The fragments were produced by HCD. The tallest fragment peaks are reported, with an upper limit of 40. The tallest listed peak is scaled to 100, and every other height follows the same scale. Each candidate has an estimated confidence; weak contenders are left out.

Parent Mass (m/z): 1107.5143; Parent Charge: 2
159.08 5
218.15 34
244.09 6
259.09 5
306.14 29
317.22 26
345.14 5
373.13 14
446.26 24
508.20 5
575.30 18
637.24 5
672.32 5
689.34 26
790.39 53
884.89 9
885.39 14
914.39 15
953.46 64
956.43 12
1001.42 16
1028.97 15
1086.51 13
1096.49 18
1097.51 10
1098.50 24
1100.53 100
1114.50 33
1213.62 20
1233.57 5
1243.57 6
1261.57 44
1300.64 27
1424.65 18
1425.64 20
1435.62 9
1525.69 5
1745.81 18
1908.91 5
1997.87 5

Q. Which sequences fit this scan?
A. [+42.0106]-FYC[+57.0215]KLC[+57.0215]SLFYTNEEVAK [99%]

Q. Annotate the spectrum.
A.
- 1100.53: y9
- 953.46: y8
- 790.39: y7
- 1261.57: b9
- 218.15: y2
- 1114.50: b8
- 1300.64: y11
- 689.34: y6
- 317.22: y3
- 446.26: y4
- 1098.50: parent-H2O^2
- 1425.64: b10 M+1
- 1213.62: y10
- 1096.49: b8-H2O
- 1424.65: b10
- 575.30: y5
- 1001.42: b7
- 914.39: b6
- 373.13: int(NEE)
- 885.39: b13^2 M+1
- 1086.51: a8
- 884.89: b13^2
- 1243.57: b9-H2O
- 244.09: int(NE)
- 672.32: y6-NH3
- 508.20: int(YTNE)
- 1525.69: b11
- 345.14: int(TNE)
- 259.09: int(EE)
- 1233.57: a9

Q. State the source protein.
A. Matrin-3 (MATR3, P43243), residues 801 to 817.

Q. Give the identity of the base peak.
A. Peak m/z 1100.53 -> y9: the last 9 residues (FYTNEEVAK), charge 1+.

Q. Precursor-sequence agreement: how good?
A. The calculated m/z equals 1107.5159; accordingly, the error equals -1.5 ppm.

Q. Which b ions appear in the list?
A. b6, b7, b8, b9, b10, b11 and b13.